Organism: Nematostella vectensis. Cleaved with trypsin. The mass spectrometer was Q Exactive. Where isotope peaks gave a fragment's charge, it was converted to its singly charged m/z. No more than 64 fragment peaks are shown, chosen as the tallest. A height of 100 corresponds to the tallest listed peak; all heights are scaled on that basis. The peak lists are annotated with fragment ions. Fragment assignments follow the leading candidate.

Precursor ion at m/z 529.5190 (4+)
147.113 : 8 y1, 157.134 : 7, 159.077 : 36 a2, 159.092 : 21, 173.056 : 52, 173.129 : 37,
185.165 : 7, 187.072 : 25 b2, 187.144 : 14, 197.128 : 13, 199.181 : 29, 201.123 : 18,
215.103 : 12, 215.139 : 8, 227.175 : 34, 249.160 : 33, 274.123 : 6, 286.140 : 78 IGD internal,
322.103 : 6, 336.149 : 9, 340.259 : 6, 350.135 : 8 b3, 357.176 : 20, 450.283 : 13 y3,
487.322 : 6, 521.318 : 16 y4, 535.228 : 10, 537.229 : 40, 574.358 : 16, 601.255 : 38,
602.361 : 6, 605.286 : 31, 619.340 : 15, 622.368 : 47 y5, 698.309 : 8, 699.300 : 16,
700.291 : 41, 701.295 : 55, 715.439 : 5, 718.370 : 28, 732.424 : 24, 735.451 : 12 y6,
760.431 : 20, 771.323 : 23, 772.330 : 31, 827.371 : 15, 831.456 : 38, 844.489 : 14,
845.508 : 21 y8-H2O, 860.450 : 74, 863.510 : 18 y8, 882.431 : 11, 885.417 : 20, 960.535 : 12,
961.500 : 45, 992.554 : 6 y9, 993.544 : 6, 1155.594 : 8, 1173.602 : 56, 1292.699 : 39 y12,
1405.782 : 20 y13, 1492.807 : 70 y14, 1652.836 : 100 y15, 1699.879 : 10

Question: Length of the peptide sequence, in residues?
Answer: Number of residues: 19.

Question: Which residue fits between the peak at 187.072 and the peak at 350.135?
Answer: The observed gap, 163.063, agrees with the residue mass of tyrosine (Y), 163.063.

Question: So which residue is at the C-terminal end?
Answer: That is lysine (K).

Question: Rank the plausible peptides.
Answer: GEYLC(+57.02)SIGDKEGAITAFRK (prob. 99%)

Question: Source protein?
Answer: 26S proteasome non-ATPase regulatory subunit 6 (NEMVEDRAFT_v1g195005, A7SZN8), residues 108 to 126.

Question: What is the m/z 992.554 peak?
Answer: What appears at m/z 992.554 is y9, namely the last 9 residues (EGAITAFRK), charge 1+.

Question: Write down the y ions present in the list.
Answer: y1, y3, y4, y5, y6, y8, y9, y12, y13, y14 and y15.

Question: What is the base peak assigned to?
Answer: The peak at m/z 1652.836 is assigned to y15, which represents the last 15 residues (CSIGDKEGAITAFRK), charge 1+.